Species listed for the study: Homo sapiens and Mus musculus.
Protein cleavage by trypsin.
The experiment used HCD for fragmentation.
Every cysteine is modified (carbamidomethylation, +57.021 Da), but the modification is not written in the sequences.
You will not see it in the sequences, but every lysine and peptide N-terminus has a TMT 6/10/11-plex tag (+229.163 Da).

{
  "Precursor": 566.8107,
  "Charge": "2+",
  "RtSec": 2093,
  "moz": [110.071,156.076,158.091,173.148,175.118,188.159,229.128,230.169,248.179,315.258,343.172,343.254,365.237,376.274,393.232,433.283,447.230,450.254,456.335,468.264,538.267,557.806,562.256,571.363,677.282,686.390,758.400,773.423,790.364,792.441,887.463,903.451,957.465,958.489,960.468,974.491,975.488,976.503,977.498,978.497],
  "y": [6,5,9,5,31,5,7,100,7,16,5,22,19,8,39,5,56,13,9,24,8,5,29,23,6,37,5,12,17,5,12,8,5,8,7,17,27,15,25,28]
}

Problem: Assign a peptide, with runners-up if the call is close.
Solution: ILDDSNAR (99%)

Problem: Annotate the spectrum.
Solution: y1-NH3 = 158.091, y1 = 175.118, y2-NH3 = 229.128, whole tag = 230.169, a1 = 315.258, y3-NH3 = 343.172, b1 = 343.254, y4 = 447.230, b2 = 456.335, precursor-H2O²⁺ = 557.806, y5 = 562.256, b3 = 571.363, y6 = 677.282, b4 = 686.390, b5 = 773.423, y7 = 790.364, b6 = 887.463

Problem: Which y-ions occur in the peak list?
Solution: y1, y4, y5, y6 and y7.